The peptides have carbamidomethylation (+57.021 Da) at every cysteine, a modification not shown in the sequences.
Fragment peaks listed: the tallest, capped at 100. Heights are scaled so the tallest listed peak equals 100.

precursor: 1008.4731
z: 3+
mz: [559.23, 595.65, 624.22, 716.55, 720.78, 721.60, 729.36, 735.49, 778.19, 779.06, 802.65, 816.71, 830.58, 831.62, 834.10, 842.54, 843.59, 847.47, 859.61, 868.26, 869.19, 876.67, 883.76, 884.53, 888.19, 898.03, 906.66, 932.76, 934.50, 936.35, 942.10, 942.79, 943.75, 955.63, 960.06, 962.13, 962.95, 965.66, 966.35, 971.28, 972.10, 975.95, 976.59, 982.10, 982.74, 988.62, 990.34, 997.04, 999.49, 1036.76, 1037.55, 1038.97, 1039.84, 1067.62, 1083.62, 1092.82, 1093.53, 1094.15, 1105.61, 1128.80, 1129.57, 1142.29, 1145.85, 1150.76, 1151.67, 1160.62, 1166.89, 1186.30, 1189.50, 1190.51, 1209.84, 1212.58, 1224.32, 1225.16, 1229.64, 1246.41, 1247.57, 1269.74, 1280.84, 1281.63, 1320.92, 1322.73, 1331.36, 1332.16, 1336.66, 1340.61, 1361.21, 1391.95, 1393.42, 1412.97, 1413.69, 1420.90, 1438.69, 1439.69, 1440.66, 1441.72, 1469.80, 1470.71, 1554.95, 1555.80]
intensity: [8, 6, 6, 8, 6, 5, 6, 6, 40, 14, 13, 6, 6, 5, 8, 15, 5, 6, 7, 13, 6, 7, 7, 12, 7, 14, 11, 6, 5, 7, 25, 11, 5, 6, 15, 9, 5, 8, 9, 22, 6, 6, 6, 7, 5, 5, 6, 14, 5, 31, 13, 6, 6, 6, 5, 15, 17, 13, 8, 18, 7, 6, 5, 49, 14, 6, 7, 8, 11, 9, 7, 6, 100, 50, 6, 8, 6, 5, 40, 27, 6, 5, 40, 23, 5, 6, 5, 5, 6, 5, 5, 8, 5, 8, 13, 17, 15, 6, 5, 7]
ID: GAAYTIFDLMEQEPHIDSSSDAGEKPSK (firm)
Modified residues: none | Formula: C130H199N33O48S | Calculated monoisotopic mass: 3022.3866 Da | Mass error: +3.6 ppm | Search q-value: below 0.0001 | Observed mass: 3022.397 Da
Fragment annotation: 778.19 is y15^2+, 842.54 is y16^2+, 906.66 is y17^2+, 971.28 is y18^2+, 1036.76 is y19^2+, 1150.76 is y21^2+, 1224.32 is y22^2+, 1280.84 is y23^2+, 1331.36 is y24^2+, 1083.62 is b10, 1212.58 is b11, 1340.61 is b12, 1469.80 is b13, 966.35 is b17^2+, 1189.50 is y12-H2O, 1440.66 is y14-NH3, 962.13 is y18-H2O^2+, 559.23 is b6-H2O, 934.50 is b9-H2O, 1441.72 is a13, 960.06 is b27^3+ or y26-H2O^3+, 1092.82 is y20^2+ or y11, 1190.51 is y12-H2O iso1, 1470.71 is b13 iso1

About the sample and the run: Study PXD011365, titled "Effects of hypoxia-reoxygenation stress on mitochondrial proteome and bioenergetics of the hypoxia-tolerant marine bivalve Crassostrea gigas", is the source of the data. Sample origin: Magallana gigas. Experimental condition: material: gill mitochondria; extract: phosphoprotein-enriched mitochondrial proteins. Enzyme: trypsin. The fragment scans are low resolution (about ±0.5 m/z).